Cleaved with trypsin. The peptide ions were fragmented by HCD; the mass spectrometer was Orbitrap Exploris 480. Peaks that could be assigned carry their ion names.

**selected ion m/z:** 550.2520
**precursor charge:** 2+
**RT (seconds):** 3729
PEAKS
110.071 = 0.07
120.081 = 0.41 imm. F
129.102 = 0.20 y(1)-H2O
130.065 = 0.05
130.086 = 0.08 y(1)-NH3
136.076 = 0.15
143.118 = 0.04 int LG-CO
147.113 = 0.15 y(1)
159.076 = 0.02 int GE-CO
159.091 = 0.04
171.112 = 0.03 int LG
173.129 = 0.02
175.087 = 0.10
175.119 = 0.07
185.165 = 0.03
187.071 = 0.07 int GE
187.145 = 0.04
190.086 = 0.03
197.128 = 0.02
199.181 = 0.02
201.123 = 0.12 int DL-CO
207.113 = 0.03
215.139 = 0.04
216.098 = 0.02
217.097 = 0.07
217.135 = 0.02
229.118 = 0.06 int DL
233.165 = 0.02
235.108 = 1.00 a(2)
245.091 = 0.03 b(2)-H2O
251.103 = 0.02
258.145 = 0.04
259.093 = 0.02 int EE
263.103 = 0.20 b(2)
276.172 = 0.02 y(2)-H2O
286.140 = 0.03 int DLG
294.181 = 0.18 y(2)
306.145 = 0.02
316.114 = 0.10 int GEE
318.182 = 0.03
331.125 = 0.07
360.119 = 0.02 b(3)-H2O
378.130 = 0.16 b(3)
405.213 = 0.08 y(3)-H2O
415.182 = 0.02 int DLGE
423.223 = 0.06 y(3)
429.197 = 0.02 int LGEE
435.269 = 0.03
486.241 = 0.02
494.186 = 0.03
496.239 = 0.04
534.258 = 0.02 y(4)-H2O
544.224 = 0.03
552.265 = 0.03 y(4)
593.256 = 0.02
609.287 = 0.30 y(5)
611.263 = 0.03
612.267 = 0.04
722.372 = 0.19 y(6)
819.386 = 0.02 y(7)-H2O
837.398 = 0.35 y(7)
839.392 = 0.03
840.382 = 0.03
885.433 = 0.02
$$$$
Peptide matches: {"DFDLGEEFK": 0.99}
Mass error: +2.3 ppm | Observed mass: 1098.489 Da | Termini: one end was not made by the enzyme | Order taken from the database: D1-F2